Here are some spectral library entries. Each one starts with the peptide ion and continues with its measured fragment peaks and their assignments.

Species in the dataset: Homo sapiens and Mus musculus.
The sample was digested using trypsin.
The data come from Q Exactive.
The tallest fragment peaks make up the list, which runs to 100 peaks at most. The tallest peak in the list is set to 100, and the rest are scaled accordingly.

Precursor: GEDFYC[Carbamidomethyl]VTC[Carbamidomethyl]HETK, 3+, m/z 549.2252
120.080 51 immonium F
124.039 22
129.102 33 y1-H2O
130.085 13 y1-NH3
133.042 6 immonium C(cam)
136.075 100 immonium Y
141.055 4
141.065 75
143.116 3
147.112 14 y1
159.063 3
159.076 84 a2
169.096 3
170.044 3
171.074 3
175.085 3
175.118 27
178.133 4
181.096 20
185.164 3
187.070 56 b2
199.070 4
199.106 12
199.179 5
207.111 3
212.102 4
215.138 3
217.096 4
219.148 5
223.154 28
226.116 10
227.065 3
227.101 11
232.111 20
235.106 69
248.159 19 y2
249.096 3
249.158 16
251.148 45
260.106 4
263.102 30
267.107 13
277.152 3
283.141 18
284.086 5 b3-H2O
290.143 13
296.108 4
298.095 5
302.096 22 b3
303.176 6
311.138 4
324.100 18
332.160 3
346.222 13
354.176 5
359.191 12 y3-H2O
364.232 5
380.155 4
388.173 3 y6(2+)
426.164 4 int. DFY
434.218 4
456.213 27
462.248 5
470.762 20
474.269 6
496.254 5
509.211 5 y8-NH3(2+)
514.258 21 y4
517.721 21 y8(2+)
522.265 11
528.184 14 int. TC[Carbamidomethyl]HE
540.789 4
599.249 6 y9(2+)
599.755 13
620.295 11
627.255 4
629.233 4
644.375 5
658.246 6
674.287 19 y5
685.329 27
715.411 13
730.292 4 y11(2+)
733.375 19
756.382 6
775.336 58 y6
794.473 10
814.378 15
818.421 4
819.424 5
820.401 4
846.459 28
856.400 4 y7-H2O
869.373 5
874.402 33 y7
911.422 14
959.535 11
1017.399 5 y8-NH3
1034.434 27 y8
1197.496 4 y9
Confidence: very high